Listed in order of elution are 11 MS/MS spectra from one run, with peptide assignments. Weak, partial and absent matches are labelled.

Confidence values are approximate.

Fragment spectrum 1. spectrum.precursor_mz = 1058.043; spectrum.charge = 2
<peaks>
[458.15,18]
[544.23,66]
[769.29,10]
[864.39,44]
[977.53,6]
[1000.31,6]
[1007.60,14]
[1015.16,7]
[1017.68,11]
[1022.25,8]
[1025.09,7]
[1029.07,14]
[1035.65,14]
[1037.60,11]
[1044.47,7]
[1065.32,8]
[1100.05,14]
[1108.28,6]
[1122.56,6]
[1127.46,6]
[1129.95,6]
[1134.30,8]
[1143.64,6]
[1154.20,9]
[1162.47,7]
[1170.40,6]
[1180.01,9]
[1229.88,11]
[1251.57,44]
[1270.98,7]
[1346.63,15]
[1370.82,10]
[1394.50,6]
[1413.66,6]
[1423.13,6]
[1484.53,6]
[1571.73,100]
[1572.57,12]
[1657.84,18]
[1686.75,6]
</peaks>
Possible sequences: {"(tmt)-QADPQPQAWPPPDSPVR": 0.90}
Chemical formula: C92[13C]4H144N25[15N]O28
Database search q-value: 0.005
Source protein: KN motif and ankyrin repeat domain-containing protein 2 (KANK2, Q63ZY3)
Position in protein: 310-326
What each peak is: 458.15 (y4); 544.23 (b3); 769.29 (b5); 864.39 (y8); 977.53 (b7-NH3); 1251.57 (b9); 1346.63 (y12); 1571.73 (y14); 1572.57 (y14 iso1); 1657.84 (b13); 1686.75 (y15)

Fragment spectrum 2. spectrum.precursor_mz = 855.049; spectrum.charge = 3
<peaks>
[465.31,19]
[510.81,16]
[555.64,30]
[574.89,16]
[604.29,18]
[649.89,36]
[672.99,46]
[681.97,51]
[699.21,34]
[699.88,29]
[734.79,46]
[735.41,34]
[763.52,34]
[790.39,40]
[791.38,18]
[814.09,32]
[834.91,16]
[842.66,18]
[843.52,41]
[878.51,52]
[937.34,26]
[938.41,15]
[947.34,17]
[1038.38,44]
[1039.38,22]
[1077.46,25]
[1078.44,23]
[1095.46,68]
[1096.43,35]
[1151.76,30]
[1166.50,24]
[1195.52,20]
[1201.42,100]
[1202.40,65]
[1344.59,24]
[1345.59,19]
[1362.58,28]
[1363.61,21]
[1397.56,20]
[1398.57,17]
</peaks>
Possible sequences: {"(tmt)-C(cam)GGDGTTC(cam)YPVAGTFDANDLSR": 0.90}
Chemical formula: C103[13C]4H164N29[15N]O39S2
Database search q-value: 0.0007
Source protein: Papilin (PAPLN, O95428)
Position in protein: 175-196
What each peak is: 574.89 (y11-H2O++); 604.29 (y5); 649.89 (b10++); 681.97 (y13++); 699.21 (b11++); 734.79 (b12++); 763.52 (y14++ or b13++); 790.39 (y7); 791.38 (y7 iso1); 814.09 (b14++); 843.52 (y15++); 878.51 (b15-H2O++ or b7); 937.34 (y8); 938.41 (y8 iso1); 1038.38 (b8 or y9); 1077.46 (y10-H2O); 1095.46 (y10); 1096.43 (y10 iso1); 1151.76 (b20++); 1166.50 (y11); 1201.42 (b9); 1202.40 (b9 iso1); 1344.59 (y13-H2O); 1345.59 (y13-H2O iso1); 1362.58 (y13); 1363.61 (y13 iso1); 1397.56 (b11); 1398.57 (b11 iso1)

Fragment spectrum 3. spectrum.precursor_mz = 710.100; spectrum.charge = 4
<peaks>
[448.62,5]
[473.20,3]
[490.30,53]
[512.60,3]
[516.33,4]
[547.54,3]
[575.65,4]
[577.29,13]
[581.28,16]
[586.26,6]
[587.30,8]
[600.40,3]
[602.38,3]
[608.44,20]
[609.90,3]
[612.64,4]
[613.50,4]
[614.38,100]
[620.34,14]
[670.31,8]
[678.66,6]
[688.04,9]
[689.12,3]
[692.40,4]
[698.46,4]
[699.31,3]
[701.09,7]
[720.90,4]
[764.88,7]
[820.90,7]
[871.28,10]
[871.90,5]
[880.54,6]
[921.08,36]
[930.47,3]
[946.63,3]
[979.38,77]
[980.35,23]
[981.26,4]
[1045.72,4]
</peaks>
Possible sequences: {"(tmt)-AASGPGPEQEASFTVTVPPSEGSSYR": 0.60, "other": 0.40}
What each peak is: 490.30 (y9++); 516.33 (b4); 577.29 (b10++); 670.31 (b6); 698.46 (y6); 871.28 (b16-H2O++); 880.54 (b16++); 921.08 (b17-H2O++); 979.38 (y9); 980.35 (y9 iso1)

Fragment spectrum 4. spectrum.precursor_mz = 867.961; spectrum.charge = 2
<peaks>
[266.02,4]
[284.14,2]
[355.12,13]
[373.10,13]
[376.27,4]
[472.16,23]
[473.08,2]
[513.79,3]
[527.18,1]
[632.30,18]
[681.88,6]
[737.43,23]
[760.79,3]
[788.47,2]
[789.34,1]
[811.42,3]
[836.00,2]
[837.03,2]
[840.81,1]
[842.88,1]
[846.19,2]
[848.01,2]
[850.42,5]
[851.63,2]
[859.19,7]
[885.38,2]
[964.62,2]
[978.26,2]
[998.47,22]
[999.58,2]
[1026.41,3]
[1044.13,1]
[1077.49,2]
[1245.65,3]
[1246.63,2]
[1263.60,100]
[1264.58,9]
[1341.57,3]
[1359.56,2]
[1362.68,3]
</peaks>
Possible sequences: {"(ac)-ATSAVPSDNLPTYK(tmt)": 0.99}
Chemical formula: C74[13C]4H124N17[15N]O26
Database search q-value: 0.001
Source protein: Ras-related protein M-Ras (MRAS, O14807)
Position in protein: 2-15
What each peak is: 284.14 (b3-H2O); 355.12 (b4-H2O); 373.10 (b4); 376.27 (y1); 472.16 (b5); 473.08 (b5 iso1); 632.30 (y9++); 681.88 (y10++); 737.43 (y4); 760.79 (y12++); 811.42 (y13++); 850.42 (y5); 885.38 (b9); 964.62 (y6); 998.47 (b10); 999.58 (b10 iso1); 1077.49 (b11-H2O); 1245.65 (y9-H2O); 1263.60 (y9); 1264.58 (y9 iso1); 1341.57 (b13-H2O); 1359.56 (b13); 1362.68 (y10)

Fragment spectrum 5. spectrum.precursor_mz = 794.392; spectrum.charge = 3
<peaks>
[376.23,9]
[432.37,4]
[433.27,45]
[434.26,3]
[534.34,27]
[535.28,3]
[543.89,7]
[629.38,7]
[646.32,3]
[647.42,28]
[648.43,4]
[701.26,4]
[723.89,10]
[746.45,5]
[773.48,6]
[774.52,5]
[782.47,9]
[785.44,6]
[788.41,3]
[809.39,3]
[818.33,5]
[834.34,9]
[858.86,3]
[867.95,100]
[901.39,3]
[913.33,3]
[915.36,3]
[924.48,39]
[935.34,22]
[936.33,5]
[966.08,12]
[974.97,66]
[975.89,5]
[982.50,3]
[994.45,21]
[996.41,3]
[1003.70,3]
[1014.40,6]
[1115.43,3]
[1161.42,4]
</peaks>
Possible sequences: {"(tmt)-C(cam)EWETPEGC(cam)EQVLTGK(tmt)": 0.99}
Chemical formula: C96[13C]8H163N23[15N]2O34S2
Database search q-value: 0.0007
Source protein: C4b-binding protein alpha chain (C4BPA, P04003)
Position in protein: 538-553
What each peak is: 376.23 (y1); 433.27 (y2); 434.26 (y2 iso1); 534.34 (y3); 535.28 (y3 iso1); 629.38 (y4-H2O); 647.42 (y4); 648.43 (y4 iso1); 723.89 (y11++); 746.45 (y5); 809.39 (b11-H2O++); 818.33 (b11++); 834.34 (b4); 858.86 (b12-H2O++); 867.95 (b12++); 915.36 (b13-H2O++); 924.48 (b13++); 935.34 (b5); 936.33 (b5 iso1); 966.08 (b14-H2O++); 974.97 (b14++); 994.45 (b15-H2O++); 996.41 (y15++); 1014.40 (b6-H2O); 1161.42 (b7)

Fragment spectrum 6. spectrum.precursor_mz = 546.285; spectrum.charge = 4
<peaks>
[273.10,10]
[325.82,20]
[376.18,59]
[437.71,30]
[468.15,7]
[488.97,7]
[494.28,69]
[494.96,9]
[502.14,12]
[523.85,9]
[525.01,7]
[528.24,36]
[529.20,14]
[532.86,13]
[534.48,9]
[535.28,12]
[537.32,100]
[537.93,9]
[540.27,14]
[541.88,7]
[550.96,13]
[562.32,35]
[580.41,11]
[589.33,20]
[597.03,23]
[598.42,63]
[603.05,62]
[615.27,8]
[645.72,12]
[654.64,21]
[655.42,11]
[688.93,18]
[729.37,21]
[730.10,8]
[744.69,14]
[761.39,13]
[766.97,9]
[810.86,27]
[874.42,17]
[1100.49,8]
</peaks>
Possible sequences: {"(tmt)-M(ox)GPTELLIEM(ox)EDWK(tmt)": 0.90}
Chemical formula: C91[13C]8H158N18[15N]2O30S2
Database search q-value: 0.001
Source protein: Fibrinogen beta chain (FGB, P02675)
Position in protein: 335-348
What each peak is: 376.18 (y1); 437.71 (b6++); 468.15 (y5-H2O++); 494.28 (b7++); 550.96 (b8++); 562.32 (y2); 589.33 (y7-H2O++); 598.42 (y7++); 615.27 (b9++); 654.64 (y8++); 688.93 (b10++); 761.39 (b5); 766.97 (y10-H2O++); 810.86 (b12++); 874.42 (b6); 1100.49 (b8)

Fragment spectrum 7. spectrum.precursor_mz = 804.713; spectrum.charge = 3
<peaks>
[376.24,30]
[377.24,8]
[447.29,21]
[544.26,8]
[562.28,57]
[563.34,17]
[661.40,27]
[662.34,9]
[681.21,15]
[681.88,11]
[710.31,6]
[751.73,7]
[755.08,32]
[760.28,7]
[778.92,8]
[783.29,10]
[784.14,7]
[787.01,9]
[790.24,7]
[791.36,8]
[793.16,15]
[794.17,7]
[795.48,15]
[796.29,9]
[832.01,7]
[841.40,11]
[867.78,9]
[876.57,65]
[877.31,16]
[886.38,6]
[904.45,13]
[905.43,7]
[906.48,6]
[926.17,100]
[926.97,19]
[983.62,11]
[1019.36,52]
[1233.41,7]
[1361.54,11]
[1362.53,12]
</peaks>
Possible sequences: {"(tmt)-YC(cam)ELC(cam)ADGYFGDAVDAK(tmt)": 0.99}
Chemical formula: C100[13C]8H160N22[15N]2O34S2
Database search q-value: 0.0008
Source protein: Laminin subunit alpha-2 (LAMA2, P24043)
Position in protein: 897-913
What each peak is: 376.24 (y1); 377.24 (y1 iso1); 447.29 (y2); 544.26 (y3-H2O); 562.28 (y3); 563.34 (y3 iso1); 661.40 (y4); 662.34 (y4 iso1); 681.21 (b9++); 755.08 (b10++); 783.29 (b11++); 795.48 (b4); 796.29 (b4 iso1); 832.01 (b12-H2O++); 876.57 (b13++); 886.38 (y7-H2O); 904.45 (y7); 905.43 (y7 iso1); 926.17 (b14++); 983.62 (b15++); 1019.36 (b16++); 1361.54 (b9); 1362.53 (b9 iso1)

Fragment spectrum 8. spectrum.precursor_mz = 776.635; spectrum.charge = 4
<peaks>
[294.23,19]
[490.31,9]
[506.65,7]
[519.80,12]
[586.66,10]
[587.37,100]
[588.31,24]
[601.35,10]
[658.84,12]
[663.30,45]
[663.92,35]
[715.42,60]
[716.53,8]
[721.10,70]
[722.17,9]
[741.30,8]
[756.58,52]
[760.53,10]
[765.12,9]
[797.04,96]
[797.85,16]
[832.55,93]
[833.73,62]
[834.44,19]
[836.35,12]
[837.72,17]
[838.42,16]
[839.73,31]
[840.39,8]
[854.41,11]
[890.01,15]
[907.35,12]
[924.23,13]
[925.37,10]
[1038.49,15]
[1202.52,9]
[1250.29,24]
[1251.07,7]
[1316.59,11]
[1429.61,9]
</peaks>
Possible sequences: {"(tmt)-DSYSGDALYDLYADPDGSPATLPGGK(tmt)": 0.90}
Chemical formula: C132[13C]8H209N29[15N]2O48
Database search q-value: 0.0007
Source protein: APC membrane recruitment protein 2 (AMER2, Q8N7J2)
Position in protein: 548-573
What each peak is: 294.23 (y4++); 490.31 (y3); 519.80 (b8++ or y9-H2O++); 587.37 (y4); 588.31 (y4 iso1); 601.35 (b9++); 658.84 (b10++); 663.30 (y12++); 715.42 (b11++); 721.10 (y13++); 756.58 (y14++); 797.04 (b12++); 832.55 (b13++); 836.35 (b6-H2O); 837.72 (y15++); 854.41 (b6); 890.01 (b14++); 907.35 (b7-H2O); 1038.49 (b8); 1202.52 (b21++ or y22-H2O++); 1250.29 (b22-H2O++); 1316.59 (b10); 1429.61 (b11)

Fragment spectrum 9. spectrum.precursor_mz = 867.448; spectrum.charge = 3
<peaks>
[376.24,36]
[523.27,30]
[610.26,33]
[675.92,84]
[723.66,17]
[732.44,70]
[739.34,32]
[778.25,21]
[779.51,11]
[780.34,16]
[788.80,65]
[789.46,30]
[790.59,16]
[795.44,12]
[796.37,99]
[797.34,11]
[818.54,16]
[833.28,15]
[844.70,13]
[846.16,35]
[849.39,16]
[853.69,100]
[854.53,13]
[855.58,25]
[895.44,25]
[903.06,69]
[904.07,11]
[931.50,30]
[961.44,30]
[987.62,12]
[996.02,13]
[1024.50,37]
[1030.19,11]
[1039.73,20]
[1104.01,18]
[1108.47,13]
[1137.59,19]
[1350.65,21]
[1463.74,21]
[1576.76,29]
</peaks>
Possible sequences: {"(tmt)-ELGEDSTFGNALIEVGESM(ox)K(tmt)": 0.99}
Chemical formula: C106[13C]8H184N24[15N]2O40S
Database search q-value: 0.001
Source protein: Endophilin-A3 (SH3GL3, Q99963)
Position in protein: 103-122
What each peak is: 376.24 (y1); 523.27 (y2); 610.26 (y3); 675.92 (b11++); 732.44 (b12++); 739.34 (y4); 780.34 (b13-H2O++ or b13-NH3++); 788.80 (b13++); 796.37 (y5); 797.34 (y5 iso1); 853.69 (b14++); 895.44 (y6); 903.06 (b15++); 931.50 (b16++); 961.44 (b7); 996.02 (b17++); 1024.50 (y7); 1039.73 (b18++); 1104.01 (b19-H2O++); 1108.47 (b8); 1137.59 (y8); 1350.65 (b11); 1463.74 (b12); 1576.76 (b13)

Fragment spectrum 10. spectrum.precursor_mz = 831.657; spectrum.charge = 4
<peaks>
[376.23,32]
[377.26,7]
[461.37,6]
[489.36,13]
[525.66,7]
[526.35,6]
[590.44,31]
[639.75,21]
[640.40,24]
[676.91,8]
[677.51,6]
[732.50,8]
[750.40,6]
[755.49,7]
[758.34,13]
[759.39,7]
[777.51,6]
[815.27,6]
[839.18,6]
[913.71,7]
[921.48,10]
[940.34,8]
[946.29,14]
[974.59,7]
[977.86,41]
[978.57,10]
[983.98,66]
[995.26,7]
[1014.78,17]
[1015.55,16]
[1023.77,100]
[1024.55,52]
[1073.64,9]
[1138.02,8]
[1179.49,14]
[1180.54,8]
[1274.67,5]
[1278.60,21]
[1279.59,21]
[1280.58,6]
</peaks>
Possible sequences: {"(tmt)-LAEGSAYEEVPTSMMYSENDISNSIK(tmt)": 0.90}
Chemical formula: C137[13C]8H229N31[15N]2O51S2
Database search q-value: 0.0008
Source protein: 1-phosphatidylinositol 4,5-bisphosphate phosphodiesterase gamma-1 (PLCG1, P19174)
Position in protein: 466-491
What each peak is: 376.23 (y1); 377.26 (y1 iso1); 489.36 (y2); 590.44 (b9++); 639.75 (b10++); 758.34 (b6); 777.51 (y5); 815.27 (y12++); 921.48 (b7); 1023.77 (y16++); 1138.02 (y18++); 1179.49 (b9); 1180.54 (b9 iso1); 1278.60 (b10); 1279.59 (b10 iso1)

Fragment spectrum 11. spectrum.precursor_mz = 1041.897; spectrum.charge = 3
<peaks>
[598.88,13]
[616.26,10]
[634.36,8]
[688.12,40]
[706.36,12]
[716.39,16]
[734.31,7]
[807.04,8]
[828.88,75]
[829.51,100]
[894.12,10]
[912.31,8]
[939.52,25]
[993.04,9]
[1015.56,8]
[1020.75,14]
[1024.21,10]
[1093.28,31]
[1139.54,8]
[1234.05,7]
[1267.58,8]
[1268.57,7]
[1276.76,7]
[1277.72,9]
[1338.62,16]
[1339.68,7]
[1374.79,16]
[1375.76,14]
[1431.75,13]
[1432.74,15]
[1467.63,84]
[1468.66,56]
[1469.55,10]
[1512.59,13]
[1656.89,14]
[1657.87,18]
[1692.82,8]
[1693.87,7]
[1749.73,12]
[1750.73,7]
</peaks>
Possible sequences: {"(tmt)-EQEPAQLNGAAEPGAGPPQLPEALLLQR": 0.90}
Chemical formula: C134[13C]4H224N37[15N]O44
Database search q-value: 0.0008
Source protein: Alpha-1-syntrophin (SNTA1, Q13424)
Position in protein: 58-85
What each peak is: 598.88 (b9++); 616.26 (b3); 634.36 (b10++); 688.12 (y12++); 716.39 (y13++); 734.31 (b12++); 828.88 (y16++); 912.31 (b6); 939.52 (y8); 993.04 (y20++); 1093.28 (b20++); 1139.54 (b8); 1267.58 (b10); 1268.57 (b10 iso1); 1277.72 (y11); 1338.62 (b11); 1339.68 (b11 iso1); 1374.79 (y12); 1375.76 (y12 iso1); 1431.75 (y13); 1467.63 (b12); 1468.66 (b12 iso1); 1656.89 (y16); 1657.87 (y16 iso1); 1692.82 (b15); 1693.87 (b15 iso1); 1749.73 (b16); 1750.73 (b16 iso1)

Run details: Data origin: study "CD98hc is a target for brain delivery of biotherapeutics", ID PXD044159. Taxonomy: Homo sapiens. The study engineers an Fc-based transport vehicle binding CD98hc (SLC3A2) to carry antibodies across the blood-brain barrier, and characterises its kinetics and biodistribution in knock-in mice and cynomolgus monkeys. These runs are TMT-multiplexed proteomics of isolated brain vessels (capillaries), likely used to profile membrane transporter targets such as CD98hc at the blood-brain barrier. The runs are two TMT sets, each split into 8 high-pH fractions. Brain capillaries lysed in DDM buffer, sonicated, reduced/alkylated, TCA-precipitated, LysC/trypsin digested, TMT 10-plex labelled, pooled, high-pH reversed-phase fractionated into 8 fractions; LC-MS2/MS3 on Orbitrap Fusion. The digestion used trypsin. Mass spectrometer: Orbitrap Fusion. Fragmentation method: CID. Fragment masses are of low resolution, good to about 0.5 m/z.